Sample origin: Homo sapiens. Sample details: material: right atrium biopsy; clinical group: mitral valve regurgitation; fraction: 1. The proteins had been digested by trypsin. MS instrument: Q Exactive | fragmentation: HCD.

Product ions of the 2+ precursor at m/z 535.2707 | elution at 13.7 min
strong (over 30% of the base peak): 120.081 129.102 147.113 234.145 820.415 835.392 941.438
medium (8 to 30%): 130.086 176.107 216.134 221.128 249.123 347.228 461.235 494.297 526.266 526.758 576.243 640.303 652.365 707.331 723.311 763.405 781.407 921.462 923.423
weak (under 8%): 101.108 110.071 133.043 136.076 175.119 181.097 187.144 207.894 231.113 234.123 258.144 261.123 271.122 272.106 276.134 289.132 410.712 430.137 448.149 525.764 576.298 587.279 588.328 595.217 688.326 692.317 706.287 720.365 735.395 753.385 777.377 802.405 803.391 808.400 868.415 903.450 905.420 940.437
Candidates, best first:
  KC[+57.0215]ESAFLSK [very high]
Mods: carbamidomethylation on C2; Formula: C46H76N12O15S; Theoretical neutral mass: 1068.5274 Da; Precursor mass error: -0.5 ppm; Intensity explained: 60%; Bond coverage: 7 of 8; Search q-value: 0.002; Protein match: Large ribosomal subunit protein eL24 (RPL24, P83731); Position in protein: 35-43; Protein's organism: Homo sapiens
Fragment matches: {"147.113": "y1", "234.145": "y2", "347.228": "y3", "494.297": "y4", "652.365": "y6", "781.407": "y7", "941.438": "y8", "289.132": "b2", "576.243": "b5", "723.311": "b6", "923.423": "b8", "129.102": "y1-H2O", "130.086": "y1-NH3", "216.134": "y2-H2O", "271.122": "b2-H2O", "272.106": "b2-NH3", "706.287": "b6-NH3", "905.420": "b8-H2O", "101.108": "a1", "526.266": "precursor-H2O++", "526.758": "precursor-NH3++", "448.149": "C[+57.0215]ESA internal", "120.081": "imm(F)", "133.043": "imm(C(cam))"}